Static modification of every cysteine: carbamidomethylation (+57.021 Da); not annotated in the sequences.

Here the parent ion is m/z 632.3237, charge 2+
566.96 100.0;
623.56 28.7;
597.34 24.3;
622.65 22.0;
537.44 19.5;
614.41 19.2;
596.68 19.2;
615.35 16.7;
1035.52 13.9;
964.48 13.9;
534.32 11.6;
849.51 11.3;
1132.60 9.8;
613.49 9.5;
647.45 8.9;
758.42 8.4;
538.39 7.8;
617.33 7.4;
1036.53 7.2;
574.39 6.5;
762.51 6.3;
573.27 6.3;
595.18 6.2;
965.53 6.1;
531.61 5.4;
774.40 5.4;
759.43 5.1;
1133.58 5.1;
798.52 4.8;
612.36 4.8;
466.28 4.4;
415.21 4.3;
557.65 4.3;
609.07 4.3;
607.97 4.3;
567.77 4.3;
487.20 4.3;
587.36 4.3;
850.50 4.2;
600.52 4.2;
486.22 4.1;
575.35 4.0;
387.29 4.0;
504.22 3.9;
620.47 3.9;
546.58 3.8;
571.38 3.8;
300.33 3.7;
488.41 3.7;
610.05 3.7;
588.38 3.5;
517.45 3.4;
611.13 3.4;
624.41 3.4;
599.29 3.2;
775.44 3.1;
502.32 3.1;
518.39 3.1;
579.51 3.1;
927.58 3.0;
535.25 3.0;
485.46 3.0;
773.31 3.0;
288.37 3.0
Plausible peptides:
1. MPADSDIFVLR (confidence 99%)
PTMs: none
Explained intensity: 46%
Cleavages seen: 8 of 10
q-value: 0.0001
Stretches of unproven order: V9-R11
Fragment assignments:
* 387.29 = y3
* 415.21 = b4
* 502.32 = b5
* 534.32 = y4
* 535.25 = y4 M+1
* 566.96 = y10++
* 599.29 = b6-H2O
* 617.33 = b6
* 623.56 = precursor-H2O++
* 647.45 = y5
* 762.51 = y6
* 849.51 = y7
* 850.50 = y7 M+1
* 964.48 = y8
* 965.53 = y8 M+1
* 1035.52 = y9
* 1036.53 = y9 M+1
* 1132.60 = y10
* 1133.58 = y10 M+1

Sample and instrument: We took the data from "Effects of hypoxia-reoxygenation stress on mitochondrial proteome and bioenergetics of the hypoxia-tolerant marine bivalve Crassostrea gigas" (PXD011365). The sample comes from Magallana gigas. Conditions of this sample: material: gill mitochondria; extract: phosphoprotein-enriched mitochondrial proteins. Digest: trypsin. Fragments were measured at unit resolution, so match them within 0.5 m/z.